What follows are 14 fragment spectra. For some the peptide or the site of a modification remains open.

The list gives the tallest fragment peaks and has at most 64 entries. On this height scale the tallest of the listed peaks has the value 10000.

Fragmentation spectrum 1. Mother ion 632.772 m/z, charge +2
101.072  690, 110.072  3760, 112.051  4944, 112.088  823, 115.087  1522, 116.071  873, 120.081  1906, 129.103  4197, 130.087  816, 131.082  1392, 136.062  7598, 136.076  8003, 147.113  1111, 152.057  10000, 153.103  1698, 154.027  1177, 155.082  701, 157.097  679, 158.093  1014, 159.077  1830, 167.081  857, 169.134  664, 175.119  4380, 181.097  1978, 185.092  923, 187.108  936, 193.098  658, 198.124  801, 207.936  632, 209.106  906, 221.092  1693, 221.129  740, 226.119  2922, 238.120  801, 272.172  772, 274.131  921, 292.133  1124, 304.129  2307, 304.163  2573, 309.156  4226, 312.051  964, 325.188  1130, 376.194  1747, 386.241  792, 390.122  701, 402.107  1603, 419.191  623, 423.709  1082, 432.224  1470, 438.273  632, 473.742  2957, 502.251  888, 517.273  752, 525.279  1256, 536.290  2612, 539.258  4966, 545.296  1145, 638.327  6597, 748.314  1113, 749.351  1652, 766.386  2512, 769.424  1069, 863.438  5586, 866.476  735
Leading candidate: YGT[Phospho]PQVYSNR (almost certain)
Modified residues: phosphorylation on T3
Explained intensity: 39%
Bonds covered: 7 of 9
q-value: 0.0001
Order not shown by the fragments: Y1-G2, S8-N9
Peak identities: 175.119 (y1) | 376.194 (y3) | 539.258 (y4) | 638.327 (y5) | 766.386 (y6) | 863.438 (y7) | 432.224 (y7^2+) | 221.092 (b2) | 402.107 (b3) | 158.093 (y1-17) | 423.709 (y7-17^2+) | 473.742 (y8-98^2+) | 502.251 (y9-98^2+) | 304.129 (b3-98) | 193.098 (a2) | 325.188 (internal PQV) | 101.072 (immonium Q) | 112.088 (immonium R-17) | 136.076 (immonium Y)

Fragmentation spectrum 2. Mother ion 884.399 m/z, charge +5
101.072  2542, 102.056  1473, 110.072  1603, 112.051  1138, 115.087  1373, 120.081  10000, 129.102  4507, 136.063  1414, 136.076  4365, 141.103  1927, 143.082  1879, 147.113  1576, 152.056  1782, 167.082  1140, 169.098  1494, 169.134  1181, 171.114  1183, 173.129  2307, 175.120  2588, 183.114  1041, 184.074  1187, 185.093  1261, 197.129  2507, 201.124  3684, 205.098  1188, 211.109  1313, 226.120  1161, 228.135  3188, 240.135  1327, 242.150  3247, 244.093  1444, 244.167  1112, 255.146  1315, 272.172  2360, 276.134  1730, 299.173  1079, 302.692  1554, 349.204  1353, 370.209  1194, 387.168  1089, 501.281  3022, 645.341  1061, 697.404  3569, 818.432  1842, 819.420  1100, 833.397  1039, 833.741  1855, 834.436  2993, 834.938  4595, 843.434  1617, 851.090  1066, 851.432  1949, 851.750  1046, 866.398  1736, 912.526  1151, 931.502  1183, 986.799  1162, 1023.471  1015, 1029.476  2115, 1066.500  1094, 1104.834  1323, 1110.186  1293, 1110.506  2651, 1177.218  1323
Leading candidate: AAVQFGAFSLNEEDDIDGDREEPETRPQPPQDS[Phospho]PVTQPR (more likely than not); else AAVQFGAFS[Phospho]LNEEDDIDGDREEPETRPQPPQDSPVTQPR (less likely)
Localization is not certain.
Peak identities, taking the likeliest candidate: 175.120 (y1) | 272.172 (y2) | 501.281 (y4) | 697.404 (y6) | 349.204 (y6^2+) | 1104.834 (y28^3+) | 143.082 (b2) | 242.150 (b3) | 370.209 (b4) | 645.341 (b7) | 255.146 (y2-17) | 833.397 (y14-17^2+) | 843.434 (y15-98^2+) | 115.087 (a2) | 276.134 (internal FGA) | 299.173 (internal AVQ) | 101.072 (immonium Q) | 102.056 (immonium E) | 120.081 (immonium F)

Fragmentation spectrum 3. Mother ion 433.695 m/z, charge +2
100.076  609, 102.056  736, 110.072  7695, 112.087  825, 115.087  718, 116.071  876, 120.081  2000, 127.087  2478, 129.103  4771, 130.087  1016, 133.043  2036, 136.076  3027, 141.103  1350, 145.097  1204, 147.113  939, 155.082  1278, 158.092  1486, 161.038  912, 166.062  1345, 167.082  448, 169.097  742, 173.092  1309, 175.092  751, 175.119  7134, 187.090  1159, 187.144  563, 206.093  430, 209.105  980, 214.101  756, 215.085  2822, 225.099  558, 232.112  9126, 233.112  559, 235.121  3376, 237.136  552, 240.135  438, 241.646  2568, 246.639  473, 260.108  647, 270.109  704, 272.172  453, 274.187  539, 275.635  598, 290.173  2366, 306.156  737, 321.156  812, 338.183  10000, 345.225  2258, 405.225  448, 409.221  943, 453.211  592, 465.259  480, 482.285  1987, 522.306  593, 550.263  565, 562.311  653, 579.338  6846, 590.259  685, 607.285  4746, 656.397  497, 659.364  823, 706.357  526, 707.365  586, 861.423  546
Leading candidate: C[Carbamidomethyl]VGPDYR (almost certain)
Modified residues: carbamidomethylation on C1
Explained intensity: 39%
Bonds covered: 6 of 6
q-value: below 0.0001
Order not shown by the fragments: none
Peak identities: 175.119 (y1) | 338.183 (y2) | 453.211 (y3) | 550.263 (y4) | 275.635 (y4^2+) | 607.285 (y5) | 706.357 (y6) | 260.108 (b2) | 158.092 (y1-17) | 321.156 (y2-17) | 590.259 (y5-17) | 133.043 (a1) | 232.112 (a2) | 270.109 (internal GPD) | 112.087 (immonium R-17) | 136.076 (immonium Y)

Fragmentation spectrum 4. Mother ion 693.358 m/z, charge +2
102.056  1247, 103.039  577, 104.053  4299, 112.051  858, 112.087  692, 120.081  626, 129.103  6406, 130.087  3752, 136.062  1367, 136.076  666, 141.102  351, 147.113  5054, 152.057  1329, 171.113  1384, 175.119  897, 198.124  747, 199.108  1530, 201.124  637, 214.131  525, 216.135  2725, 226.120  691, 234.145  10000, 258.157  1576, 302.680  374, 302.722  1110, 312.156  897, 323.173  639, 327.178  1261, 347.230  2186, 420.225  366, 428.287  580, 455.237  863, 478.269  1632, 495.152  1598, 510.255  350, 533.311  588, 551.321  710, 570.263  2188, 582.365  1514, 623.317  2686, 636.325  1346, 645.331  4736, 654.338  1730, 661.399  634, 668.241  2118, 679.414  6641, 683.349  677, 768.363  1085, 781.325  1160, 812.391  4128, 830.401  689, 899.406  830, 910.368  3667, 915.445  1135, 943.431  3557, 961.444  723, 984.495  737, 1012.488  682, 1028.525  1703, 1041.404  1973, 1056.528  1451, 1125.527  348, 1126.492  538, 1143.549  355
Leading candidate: TPT[Phospho]DLVPPGPALK (highly likely); else T[Phospho]PTDLVPPGPALK (less likely)
Localization is not certain.
Modified residues: phosphorylation on T3
Explained intensity: 28%
Bonds covered: 6 of 12
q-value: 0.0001
Order not shown by the fragments: T1-P2, T3-D4, L5-V6, P8-G9, P10-L12
Peak identities, taking the likeliest candidate: 147.113 (y1) | 428.287 (y4) | 582.365 (y6) | 679.414 (y7) | 199.108 (b2) | 495.152 (b4) | 129.103 (y1-18) | 130.087 (y1-17) | 510.255 (b5-98) | 171.113 (a2) | 226.120 (internal GPA) | 323.173 (internal PGPA) | 420.225 (internal PPGPA) | 533.311 (internal PPGPAL)

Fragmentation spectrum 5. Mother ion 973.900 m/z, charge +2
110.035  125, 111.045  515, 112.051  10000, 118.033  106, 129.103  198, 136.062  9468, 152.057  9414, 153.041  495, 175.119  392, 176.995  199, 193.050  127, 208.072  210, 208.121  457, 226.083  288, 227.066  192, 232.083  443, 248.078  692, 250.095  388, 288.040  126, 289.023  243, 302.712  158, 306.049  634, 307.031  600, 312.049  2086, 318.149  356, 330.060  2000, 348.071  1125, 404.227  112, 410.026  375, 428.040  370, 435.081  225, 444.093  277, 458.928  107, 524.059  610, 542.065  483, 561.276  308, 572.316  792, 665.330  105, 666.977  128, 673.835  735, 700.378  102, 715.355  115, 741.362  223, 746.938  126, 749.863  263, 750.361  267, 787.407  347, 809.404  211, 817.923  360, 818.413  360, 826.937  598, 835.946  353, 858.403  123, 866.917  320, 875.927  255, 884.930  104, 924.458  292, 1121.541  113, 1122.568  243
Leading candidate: FS[Phospho]STPQS[Phospho]QHSQPASAAR (less likely); else FSST[Phospho]PQS[Phospho]QHSQPASAAR (less likely); else FSS[Phospho]TPQS[Phospho]QHSQPASAAR (less likely)
Localization is not certain.
Peak identities, taking the likeliest candidate: 175.119 (y1) | 404.227 (y4) | 572.316 (y6) | 700.378 (y7) | 787.407 (y8) | 924.458 (y9) | 1121.541 (y11-98) | 561.276 (y11-98^2+) | 673.835 (y13-98^2+)

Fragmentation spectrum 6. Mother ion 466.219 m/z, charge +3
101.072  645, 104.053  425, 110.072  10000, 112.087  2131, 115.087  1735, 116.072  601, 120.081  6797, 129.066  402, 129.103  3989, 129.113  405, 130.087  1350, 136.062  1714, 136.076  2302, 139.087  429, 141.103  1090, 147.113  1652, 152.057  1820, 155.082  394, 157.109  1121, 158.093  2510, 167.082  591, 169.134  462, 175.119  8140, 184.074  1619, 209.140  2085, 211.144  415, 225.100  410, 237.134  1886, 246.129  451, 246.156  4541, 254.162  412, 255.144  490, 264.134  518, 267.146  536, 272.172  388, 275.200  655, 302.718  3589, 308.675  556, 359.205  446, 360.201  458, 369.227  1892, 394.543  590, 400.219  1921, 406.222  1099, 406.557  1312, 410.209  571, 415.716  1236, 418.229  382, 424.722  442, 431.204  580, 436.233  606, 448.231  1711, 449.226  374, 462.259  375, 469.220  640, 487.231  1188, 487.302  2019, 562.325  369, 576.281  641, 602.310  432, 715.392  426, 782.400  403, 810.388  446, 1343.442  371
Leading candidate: HVYSPLS[Phospho]PNFR (almost certain)
Modified residues: phosphorylation on S7
Explained intensity: 46%
Bonds covered: 5 of 10
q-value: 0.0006
Order not shown by the fragments: H1-V2, Y3-S4, P5-S7, N9-F10
Peak identities: 175.119 (y1) | 436.233 (y3) | 267.146 (y4^2+) | 237.134 (b2) | 487.231 (b4) | 157.109 (y1-18) | 158.093 (y1-17) | 602.310 (y5-98) | 715.392 (y6-98) | 469.220 (b4-18) | 209.140 (a2) | 211.144 (internal PL) | 110.072 (immonium H) | 112.087 (immonium R-17) | 120.081 (immonium F) | 129.113 (immonium R) | 136.076 (immonium Y)

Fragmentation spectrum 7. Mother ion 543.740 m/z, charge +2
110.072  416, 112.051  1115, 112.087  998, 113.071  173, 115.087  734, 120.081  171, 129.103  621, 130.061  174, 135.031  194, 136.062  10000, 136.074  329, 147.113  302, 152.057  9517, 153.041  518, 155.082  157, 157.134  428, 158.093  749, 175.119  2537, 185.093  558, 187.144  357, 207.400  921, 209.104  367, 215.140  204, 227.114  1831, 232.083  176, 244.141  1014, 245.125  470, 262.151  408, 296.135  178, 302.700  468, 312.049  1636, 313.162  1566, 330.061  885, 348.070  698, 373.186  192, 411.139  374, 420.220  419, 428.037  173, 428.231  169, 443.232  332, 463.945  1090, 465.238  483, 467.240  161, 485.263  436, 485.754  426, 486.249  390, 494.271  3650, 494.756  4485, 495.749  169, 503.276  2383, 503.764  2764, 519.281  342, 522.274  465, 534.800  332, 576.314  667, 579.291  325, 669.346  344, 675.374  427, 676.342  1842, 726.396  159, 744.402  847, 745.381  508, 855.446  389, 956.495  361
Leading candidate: SRS[Phospho]PGPYSR (almost certain)
Modified residues: phosphorylation on S3
Explained intensity: 26%
Bonds covered: 5 of 8
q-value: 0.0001
Order not shown by the fragments: S1-R2, G5-Y7
Peak identities: 175.119 (y1) | 262.151 (y2) | 579.291 (y5) | 676.342 (y6) | 244.141 (b2) | 411.139 (b3) | 158.093 (y1-17) | 245.125 (y2-17) | 373.186 (y7-98^2+) | 227.114 (b2-17) | 313.162 (b3-98) | 467.240 (b5-98) | 494.756 (parent-98^2+) | 112.087 (immonium R-17) | 136.074 (immonium Y)

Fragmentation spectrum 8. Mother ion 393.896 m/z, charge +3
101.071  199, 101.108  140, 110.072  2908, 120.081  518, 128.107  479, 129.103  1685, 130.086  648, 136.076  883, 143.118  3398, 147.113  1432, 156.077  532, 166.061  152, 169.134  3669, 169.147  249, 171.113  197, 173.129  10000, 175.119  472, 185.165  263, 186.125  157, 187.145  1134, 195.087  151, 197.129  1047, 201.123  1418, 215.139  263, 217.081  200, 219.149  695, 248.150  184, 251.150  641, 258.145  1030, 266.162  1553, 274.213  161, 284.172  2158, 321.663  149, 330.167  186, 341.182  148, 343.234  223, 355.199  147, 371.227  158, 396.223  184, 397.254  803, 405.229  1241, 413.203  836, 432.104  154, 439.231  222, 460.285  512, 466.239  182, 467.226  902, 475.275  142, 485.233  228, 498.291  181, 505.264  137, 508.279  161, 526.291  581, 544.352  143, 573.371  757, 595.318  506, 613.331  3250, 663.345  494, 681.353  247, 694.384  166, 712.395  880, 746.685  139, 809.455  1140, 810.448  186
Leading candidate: SLGIPVSEIHK (almost certain)
Modified residues: none
Explained intensity: 81%
Bonds covered: 9 of 10
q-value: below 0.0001
Order not shown by the fragments: S1-L2
Peak identities: 147.113 (y1) | 284.172 (y2) | 397.254 (y3) | 526.291 (y4) | 613.331 (y5) | 712.395 (y6) | 809.455 (y7) | 405.229 (y7^2+) | 201.123 (b2) | 258.145 (b3) | 371.227 (b4) | 129.103 (y1-18) | 130.086 (y1-17) | 266.162 (y2-18) | 508.279 (y4-18) | 595.318 (y5-18) | 694.384 (y6-18) | 396.223 (y7-18^2+) | 173.129 (a2) | 343.234 (a4) | 143.118 (internal LG-28) | 169.134 (internal PV-28) | 171.113 (internal LG) | 197.129 (internal PV) | 217.081 (internal SE) | 251.150 (internal IH) | 330.167 (internal SEI) | 413.203 (internal PVSE) | 467.226 (internal SEIH) | 663.345 (internal PVSEIH) | 101.108 (immonium K) | 110.072 (immonium H)

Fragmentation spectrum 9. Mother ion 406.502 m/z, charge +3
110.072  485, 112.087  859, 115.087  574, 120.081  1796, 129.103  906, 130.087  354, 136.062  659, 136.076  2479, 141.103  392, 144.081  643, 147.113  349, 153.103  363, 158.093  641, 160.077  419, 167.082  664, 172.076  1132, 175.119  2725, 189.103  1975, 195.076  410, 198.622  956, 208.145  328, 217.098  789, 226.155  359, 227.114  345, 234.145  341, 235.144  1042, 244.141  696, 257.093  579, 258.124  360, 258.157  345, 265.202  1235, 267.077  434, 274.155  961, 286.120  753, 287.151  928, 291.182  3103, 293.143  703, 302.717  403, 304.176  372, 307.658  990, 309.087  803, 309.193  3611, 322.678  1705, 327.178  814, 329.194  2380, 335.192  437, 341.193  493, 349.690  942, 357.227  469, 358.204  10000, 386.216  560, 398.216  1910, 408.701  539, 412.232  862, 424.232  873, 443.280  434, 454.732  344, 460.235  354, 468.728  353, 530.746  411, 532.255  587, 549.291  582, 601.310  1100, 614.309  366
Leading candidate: IS[Phospho]RS[Phospho]PGPMRG (about even); else S[Phospho]SFGDERPSR (less likely)
Another sequence also explains some of the peaks.
Peak identities, taking the likeliest candidate: 460.235 (y4) | 614.309 (y6) | 307.658 (y6^2+) | 112.087 (immonium R-17)

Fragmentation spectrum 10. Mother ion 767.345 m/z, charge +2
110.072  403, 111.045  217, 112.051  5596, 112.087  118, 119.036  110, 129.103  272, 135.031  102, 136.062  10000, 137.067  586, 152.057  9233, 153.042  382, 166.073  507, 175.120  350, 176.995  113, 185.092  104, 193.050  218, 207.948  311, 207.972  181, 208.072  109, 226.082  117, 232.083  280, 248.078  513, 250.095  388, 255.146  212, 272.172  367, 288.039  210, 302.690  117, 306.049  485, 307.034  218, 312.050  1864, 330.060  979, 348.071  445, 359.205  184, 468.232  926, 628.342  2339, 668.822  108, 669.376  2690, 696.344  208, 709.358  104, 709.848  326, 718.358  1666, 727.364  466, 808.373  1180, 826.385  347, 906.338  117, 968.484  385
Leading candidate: RNQS[Phospho]PQDPSATPR (highly likely)
Modified residues: phosphorylation on S4
Explained intensity: 17%
Bonds covered: 4 of 12
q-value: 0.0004
Order not shown by the fragments: R1-S4, P5-D7, P8-T11
Peak identities: 175.120 (y1) | 272.172 (y2) | 628.342 (y6) | 968.484 (y9) | 906.338 (b7) | 255.146 (y2-17) | 468.232 (b4-98) | 808.373 (b7-98) | 718.358 (parent-98^2+) | 112.087 (immonium R-17)

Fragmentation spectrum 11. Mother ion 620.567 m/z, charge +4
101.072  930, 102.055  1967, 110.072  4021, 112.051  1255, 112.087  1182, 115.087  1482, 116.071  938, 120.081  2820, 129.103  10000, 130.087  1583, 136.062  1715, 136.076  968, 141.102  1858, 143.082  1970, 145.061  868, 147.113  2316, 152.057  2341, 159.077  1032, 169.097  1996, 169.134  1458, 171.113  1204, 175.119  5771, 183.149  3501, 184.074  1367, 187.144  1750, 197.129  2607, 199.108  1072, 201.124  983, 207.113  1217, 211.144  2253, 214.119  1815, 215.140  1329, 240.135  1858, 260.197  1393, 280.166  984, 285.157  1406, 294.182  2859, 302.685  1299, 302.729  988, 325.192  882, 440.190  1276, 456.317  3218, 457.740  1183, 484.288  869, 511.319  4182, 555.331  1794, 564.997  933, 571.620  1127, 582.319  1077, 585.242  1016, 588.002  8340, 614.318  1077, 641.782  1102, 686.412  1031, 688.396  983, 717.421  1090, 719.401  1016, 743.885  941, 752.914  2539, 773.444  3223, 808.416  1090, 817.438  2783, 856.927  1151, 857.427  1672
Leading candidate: KDSGKELS[Phospho]DELPITLSTEPVIK (about even); else KDS[Phospho]GKELSDELPITLSTEPVIK (less likely)
Localization is not certain.
Peak identities, taking the likeliest candidate: 147.113 (y1) | 260.197 (y2) | 456.317 (y4) | 686.412 (y6) | 773.444 (y7) | 585.242 (b10^2+) | 641.782 (b11^2+) | 129.103 (y1-18) | 130.087 (y1-17) | 102.055 (immonium E)

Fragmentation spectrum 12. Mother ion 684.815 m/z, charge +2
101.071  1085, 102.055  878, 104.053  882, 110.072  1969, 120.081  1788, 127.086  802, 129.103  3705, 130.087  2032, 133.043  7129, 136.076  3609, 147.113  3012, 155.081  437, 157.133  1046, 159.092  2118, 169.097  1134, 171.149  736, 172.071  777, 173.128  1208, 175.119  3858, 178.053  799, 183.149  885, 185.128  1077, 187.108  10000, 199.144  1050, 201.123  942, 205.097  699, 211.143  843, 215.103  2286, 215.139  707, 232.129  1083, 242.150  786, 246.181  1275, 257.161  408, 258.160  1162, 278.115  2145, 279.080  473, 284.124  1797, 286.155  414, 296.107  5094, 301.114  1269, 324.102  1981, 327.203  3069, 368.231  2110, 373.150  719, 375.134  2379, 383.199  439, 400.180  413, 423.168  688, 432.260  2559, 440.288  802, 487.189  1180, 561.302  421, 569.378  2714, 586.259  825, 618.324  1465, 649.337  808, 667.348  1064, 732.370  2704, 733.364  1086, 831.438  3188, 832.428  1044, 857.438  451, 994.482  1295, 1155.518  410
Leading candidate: DVC[Carbamidomethyl]YVNGEWVK (almost certain)
Modified residues: carbamidomethylation on C3
Explained intensity: 48%
Bonds covered: 9 of 10
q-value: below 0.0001
Order not shown by the fragments: D1-V2
Peak identities: 147.113 (y1) | 246.181 (y2) | 432.260 (y3) | 561.302 (y4) | 618.324 (y5) | 732.370 (y6) | 831.438 (y7) | 215.103 (b2) | 375.134 (b3) | 129.103 (y1-18) | 130.087 (y1-17) | 187.108 (a2) | 301.114 (internal NGE) | 373.150 (internal GEW) | 400.180 (internal VNGE) | 423.168 (internal VC[Carbamidomethyl]Y) | 102.055 (immonium E) | 133.043 (immonium C(cam)) | 136.076 (immonium Y) | 159.092 (immonium W)

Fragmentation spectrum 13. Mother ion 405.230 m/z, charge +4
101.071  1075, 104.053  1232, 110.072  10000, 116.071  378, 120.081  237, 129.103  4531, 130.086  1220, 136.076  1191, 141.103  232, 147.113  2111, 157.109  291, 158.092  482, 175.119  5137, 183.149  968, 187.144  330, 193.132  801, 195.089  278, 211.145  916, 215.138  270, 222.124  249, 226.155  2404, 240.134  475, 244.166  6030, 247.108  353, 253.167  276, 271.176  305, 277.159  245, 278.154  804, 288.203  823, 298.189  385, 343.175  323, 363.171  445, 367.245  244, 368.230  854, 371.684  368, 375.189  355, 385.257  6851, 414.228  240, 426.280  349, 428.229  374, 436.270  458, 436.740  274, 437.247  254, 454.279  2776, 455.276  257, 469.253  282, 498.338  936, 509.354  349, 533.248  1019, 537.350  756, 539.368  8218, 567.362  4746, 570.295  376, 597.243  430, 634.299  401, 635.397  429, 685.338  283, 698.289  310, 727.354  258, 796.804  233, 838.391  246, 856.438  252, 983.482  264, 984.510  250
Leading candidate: KQYAGHGLQHLPLR (almost certain)
Modified residues: none
Explained intensity: 41%
Bonds covered: 8 of 13
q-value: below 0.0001
Order not shown by the fragments: K1-H6
Peak identities: 175.119 (y1) | 288.203 (y2) | 385.257 (y3) | 193.132 (y3^2+) | 498.338 (y4) | 635.397 (y5) | 685.338 (b6) | 343.175 (b6^2+) | 371.684 (b7^2+) | 428.229 (b8^2+) | 157.109 (y1-18) | 158.092 (y1-17) | 271.176 (y2-17) | 367.245 (y3-18) | 368.230 (y3-17) | 240.134 (b2-17) | 120.081 (b2-18^2+) | 363.171 (b7-17^2+) | 101.071 (immonium Q) | 110.072 (immonium H) | 136.076 (immonium Y)

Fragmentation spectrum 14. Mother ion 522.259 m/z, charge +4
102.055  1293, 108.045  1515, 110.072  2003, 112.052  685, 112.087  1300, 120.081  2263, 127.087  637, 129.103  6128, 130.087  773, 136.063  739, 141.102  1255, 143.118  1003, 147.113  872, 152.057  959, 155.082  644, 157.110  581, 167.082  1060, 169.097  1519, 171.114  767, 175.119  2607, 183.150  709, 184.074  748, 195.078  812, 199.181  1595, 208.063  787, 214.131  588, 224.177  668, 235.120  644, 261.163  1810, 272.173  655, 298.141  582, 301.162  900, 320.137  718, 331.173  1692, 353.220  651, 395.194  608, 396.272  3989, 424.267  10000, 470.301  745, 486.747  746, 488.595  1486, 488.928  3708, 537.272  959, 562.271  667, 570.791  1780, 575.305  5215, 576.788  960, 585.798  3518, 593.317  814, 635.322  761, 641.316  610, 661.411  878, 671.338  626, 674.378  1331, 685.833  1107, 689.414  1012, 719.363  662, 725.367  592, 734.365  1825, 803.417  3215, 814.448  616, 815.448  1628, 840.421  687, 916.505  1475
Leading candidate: RGPLPPAEPTEQIRDSS[Phospho]R (more likely than not); else RGPLPPAEPTEQIRDS[Phospho]SR (less likely)
Localization is not certain.
Peak identities, taking the likeliest candidate: 175.119 (y1) | 214.131 (b2) | 424.267 (b4) | 261.163 (b5^2+) | 689.414 (b7) | 157.110 (y1-18) | 331.173 (y3-98) | 486.747 (y8-98^2+) | 537.272 (y9-98^2+) | 585.798 (y10-98^2+) | 685.833 (y12-98^2+) | 734.365 (y13-98^2+) | 396.272 (a4) | 661.411 (a7) | 298.141 (internal PAE) | 395.194 (internal PPAE) | 102.055 (immonium E) | 112.087 (immonium R-17)

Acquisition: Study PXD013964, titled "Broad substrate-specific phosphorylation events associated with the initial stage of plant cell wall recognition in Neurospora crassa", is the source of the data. Species of origin: Neurospora crassa. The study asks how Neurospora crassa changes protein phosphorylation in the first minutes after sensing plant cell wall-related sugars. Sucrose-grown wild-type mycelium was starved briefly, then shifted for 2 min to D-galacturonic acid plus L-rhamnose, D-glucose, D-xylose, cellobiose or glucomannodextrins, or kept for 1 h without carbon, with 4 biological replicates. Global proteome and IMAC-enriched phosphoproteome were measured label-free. The digest was prepared with trypsin. Recorded on Q Exactive.